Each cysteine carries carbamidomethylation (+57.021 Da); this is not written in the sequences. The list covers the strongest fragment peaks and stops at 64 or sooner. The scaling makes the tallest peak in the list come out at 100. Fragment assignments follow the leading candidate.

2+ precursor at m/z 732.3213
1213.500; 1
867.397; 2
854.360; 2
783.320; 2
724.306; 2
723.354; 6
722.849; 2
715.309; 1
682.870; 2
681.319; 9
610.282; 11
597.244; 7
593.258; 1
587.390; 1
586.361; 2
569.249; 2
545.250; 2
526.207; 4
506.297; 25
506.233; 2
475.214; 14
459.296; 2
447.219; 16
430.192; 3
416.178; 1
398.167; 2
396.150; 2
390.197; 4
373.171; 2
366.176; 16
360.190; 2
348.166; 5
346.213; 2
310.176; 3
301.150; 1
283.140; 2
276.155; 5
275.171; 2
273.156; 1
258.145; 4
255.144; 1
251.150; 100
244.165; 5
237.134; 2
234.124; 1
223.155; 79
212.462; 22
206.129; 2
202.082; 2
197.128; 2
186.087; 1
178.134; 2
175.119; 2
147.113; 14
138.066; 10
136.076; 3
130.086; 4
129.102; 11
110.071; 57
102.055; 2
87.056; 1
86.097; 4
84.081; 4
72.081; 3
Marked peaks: 147.113 is y_1 | 276.155 is y_2 | 390.197 is y_3 | 447.219 is y_4 | 610.282 is y_5 | 681.319 is y_6 | 867.397 is y_7 | 1213.500 is y_10 | 251.150 is b_2 | 366.176 is b_3 | 526.207 is b_4 | 597.244 is b_5 | 783.320 is b_6 | 854.360 is b_7 | 129.102 is y_1-H2O | 130.086 is y_1-NH3 | 258.145 is y_2-H2O | 373.171 is y_3-NH3 | 430.192 is y_4-NH3 | 593.258 is y_5-NH3 | 348.166 is b_3-H2O | 223.155 is a_2 | 569.249 is a_5 | 84.081 is Imm-K-NH3 | 86.097 is Imm-L/I | 87.056 is Imm-N | 102.055 is Imm-E | 110.071 is Imm-H | 136.076 is Imm-Y
Shortlist:
1. HIDCAWAYGNEK (99%)
Modifications: only the fixed ones
Formula: C64H90N18O20S
Mass error: -1.3 ppm
Bond coverage: 10 of 11
From protein: Alcohol dehydrogenase (NADP ) (CNAG_01896, J9VUF9)
Observed mass: 1462.628 Da
Residues whose order the peaks leave open: H1-I2

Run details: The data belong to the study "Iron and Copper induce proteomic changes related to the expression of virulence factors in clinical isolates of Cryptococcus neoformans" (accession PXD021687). The biological source of the sample is Cryptococcus neoformans VNI. Cells were broken by bead beating in lysis buffer and the cytoplasmic extract was cleaned on a concentrator gel. Proteins were reduced, alkylated and digested in-gel with trypsin. Label-free nanoLC-MS/MS was run on an EASY-nLC1000 with a Q Exactive HF. Experimental condition: strain: clinical isolate 2807 (VNI); material: cytoplasmic protein extract of yeast cells; medium: minimal medium. Proteins were proteolysed with trypsin. The data come from Q Exactive HF.